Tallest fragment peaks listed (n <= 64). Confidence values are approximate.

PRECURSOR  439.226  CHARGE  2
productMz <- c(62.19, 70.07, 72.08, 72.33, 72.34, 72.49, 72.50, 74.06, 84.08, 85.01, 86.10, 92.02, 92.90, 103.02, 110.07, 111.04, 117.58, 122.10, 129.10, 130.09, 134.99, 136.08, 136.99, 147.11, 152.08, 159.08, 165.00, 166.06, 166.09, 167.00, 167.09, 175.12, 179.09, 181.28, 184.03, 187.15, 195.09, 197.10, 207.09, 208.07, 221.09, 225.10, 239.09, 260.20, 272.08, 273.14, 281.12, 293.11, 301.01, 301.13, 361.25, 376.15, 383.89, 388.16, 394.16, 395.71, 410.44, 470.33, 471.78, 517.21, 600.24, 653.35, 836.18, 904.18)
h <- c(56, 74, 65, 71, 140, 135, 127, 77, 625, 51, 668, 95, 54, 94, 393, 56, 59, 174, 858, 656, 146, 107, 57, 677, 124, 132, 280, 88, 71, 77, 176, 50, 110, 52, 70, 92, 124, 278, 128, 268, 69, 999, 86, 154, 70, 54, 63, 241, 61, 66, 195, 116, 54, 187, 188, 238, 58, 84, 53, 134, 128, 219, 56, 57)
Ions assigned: imm. T at 74.06 | imm. K-NH3 at 84.08 | imm. L/I at 86.10 | imm. H at 110.07 | y1-H2O at 129.10 | y1-NH3 at 130.09 | imm. Y at 136.08 | y1 at 147.11 | a2 at 197.10 | b2-H2O at 207.09 | b2 at 225.10 | y2 at 260.20 | int. HY-CO at 273.14 | int. YE at 293.11 | int. HY at 301.13 | y3 at 361.25 | int. YET-H2O at 376.15 | b3 at 388.16 | int. YET at 394.16 | y6++ at 395.71 | b4 at 517.21 | b5-H2O at 600.24 | y5 at 653.35
Suggested sequence: SHYETLK
Estimated probability: 0.99
Elemental formula: C39H60N10O13
Calculated mass: 876.4341 Da
Explained intensity: 66%
Source protein: Rubrerythrin-2 (rbr, Q1Q539)
Taxon: Kuenenia stuttgartiensis

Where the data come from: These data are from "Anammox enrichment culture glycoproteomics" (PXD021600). The study's record names Candidatus Kuenenia stuttgartensis and Candidatus Brocadia sapporoensis. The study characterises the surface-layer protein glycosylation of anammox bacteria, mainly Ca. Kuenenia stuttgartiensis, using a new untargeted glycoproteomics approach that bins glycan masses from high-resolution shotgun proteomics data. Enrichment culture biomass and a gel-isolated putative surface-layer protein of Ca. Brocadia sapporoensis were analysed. Conditions of this sample: material: enrichment culture biomass. Peptides were generated by digestion with trypsin. Tandem mass spectra were obtained on Q Exactive by means of HCD fragmentation.